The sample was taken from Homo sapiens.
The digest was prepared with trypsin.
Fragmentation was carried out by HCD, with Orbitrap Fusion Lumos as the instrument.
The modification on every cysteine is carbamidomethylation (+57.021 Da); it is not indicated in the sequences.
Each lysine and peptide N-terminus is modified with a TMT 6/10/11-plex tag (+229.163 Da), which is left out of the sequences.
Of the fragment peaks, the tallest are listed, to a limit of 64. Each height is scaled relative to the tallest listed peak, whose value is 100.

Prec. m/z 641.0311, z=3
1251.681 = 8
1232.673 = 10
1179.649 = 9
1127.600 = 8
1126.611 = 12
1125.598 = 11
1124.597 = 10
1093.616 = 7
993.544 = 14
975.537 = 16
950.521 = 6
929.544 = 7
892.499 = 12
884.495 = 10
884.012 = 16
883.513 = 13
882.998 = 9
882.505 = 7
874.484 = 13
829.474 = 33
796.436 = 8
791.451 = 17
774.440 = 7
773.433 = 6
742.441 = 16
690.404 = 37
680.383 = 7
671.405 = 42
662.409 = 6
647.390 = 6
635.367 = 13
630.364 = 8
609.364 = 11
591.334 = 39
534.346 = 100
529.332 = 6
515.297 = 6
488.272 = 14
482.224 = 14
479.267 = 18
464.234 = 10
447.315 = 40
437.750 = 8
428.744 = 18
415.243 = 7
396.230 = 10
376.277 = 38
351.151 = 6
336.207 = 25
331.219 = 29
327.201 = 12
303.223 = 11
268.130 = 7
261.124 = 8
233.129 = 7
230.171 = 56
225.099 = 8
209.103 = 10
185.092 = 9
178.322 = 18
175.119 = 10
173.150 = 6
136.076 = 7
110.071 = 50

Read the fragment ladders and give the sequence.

The precursor at m/z 641.0311, charge 3+, has a neutral mass of 1920.071 Da.

y series, reading in from the C-terminus, initial value water plus a proton (19.018):
y1 376.277: +357.259 = K(+229.16)
y2 447.315: +71.038 = A
y3 534.346: +87.031 = S
y4 671.405: +137.059 = H
y5 742.441: +71.036 = A
y6 829.474: +87.033 = S
From the final y ion to the whole peptide (MH+): 1091.60 = an open gap

b series, reading in from the N-terminus, initial value a proton (1.007):
b1 331.219: +330.212 = T with the terminal +229.16
b3 591.334: +260.115 = a mass that would fit L/I + M(+15.99), or P + Y
b4 690.404: +99.070 = V
b5 791.451: +101.047 = T
b6 892.499: +101.048 = T
b7 993.544: +101.045 = T
b9 1179.649: +186.105 = a mass that would fit S + V

b 993.544 plus y 829.474 differs from the neutral mass plus two protons by 99.07 = V

That gives T[260.115 Da]VTTTVSAHSAK; these steps do not settle the rest.

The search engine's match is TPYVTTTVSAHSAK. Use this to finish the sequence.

PY weighs 260.116, for the gap of 260.115.
The peptide's calculated mass is 1920.072 Da.

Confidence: high
Fragment ions: {"y3": 534.346, "tag ion": 230.171, "imm. H": 110.071, "y4": 671.405, "y2": 447.315, "b3": 591.334, "y1": 376.277, "b4": 690.404, "y6": 829.474, "b1": 331.219, "y4++": 336.207, "b5": 791.451, "b7-H2O": 975.537, "y5": 742.441, "b7": 993.544, "b6-H2O": 874.484, "y4-H2O++": 327.201, "b6": 892.499, "a1": 303.223, "internal AH": 209.103, "b10-H2O": 1232.673, "b9": 1179.649, "internal PY": 261.124, "internal HS": 225.099, "y6++": 415.243, "internal PY-CO": 233.129, "imm. Y": 136.076, "a4": 662.409, "y8++": 515.297}